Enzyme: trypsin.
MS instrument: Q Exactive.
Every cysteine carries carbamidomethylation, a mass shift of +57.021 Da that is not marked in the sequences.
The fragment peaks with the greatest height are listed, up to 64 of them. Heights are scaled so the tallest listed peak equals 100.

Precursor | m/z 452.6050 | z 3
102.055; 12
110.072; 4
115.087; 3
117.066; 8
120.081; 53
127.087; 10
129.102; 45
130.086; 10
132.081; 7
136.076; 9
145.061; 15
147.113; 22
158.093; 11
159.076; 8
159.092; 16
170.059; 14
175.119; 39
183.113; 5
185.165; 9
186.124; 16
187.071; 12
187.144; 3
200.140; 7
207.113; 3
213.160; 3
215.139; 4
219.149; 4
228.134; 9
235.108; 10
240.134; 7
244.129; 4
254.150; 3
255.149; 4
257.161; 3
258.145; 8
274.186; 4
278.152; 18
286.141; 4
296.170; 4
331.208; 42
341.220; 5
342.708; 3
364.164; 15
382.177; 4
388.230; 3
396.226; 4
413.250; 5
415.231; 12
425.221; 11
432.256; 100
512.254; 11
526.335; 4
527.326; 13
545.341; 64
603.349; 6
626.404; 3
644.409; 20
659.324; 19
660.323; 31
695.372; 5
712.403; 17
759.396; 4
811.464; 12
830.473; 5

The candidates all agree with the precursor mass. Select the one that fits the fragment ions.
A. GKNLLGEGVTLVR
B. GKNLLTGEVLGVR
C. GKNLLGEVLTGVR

C - GKNLLGEVLTGVR. Matched b and y ion counts: 8 for A, 8 for B and 12 for C.

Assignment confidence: 98%
Fragment ions: {"Imm-E": 102.055, "y1-NH3": 158.093, "internal TG": 159.076, "y1": 175.119, "internal VL-CO": 185.165, "b2": 186.124, "internal GE": 187.071, "internal LT-CO": 187.144, "internal NL-CO": 200.140, "internal VL": 213.160, "internal LT": 215.139, "internal NL": 228.134, "internal TGV-H2O": 240.134, "y2-NH3": 257.161, "internal TGV": 258.145, "y2": 274.186, "internal GEV": 286.141, "y3": 331.208, "internal NLL": 341.220, "b4-NH3": 396.226, "b4": 413.250, "y4-NH3": 415.231, "y4": 432.256, "b5": 526.335, "y5-H2O": 527.326, "y5": 545.341, "y6-H2O": 626.404, "y6": 644.409, "b7-NH3": 695.372, "b7": 712.403, "b8": 811.464, "y8": 830.473}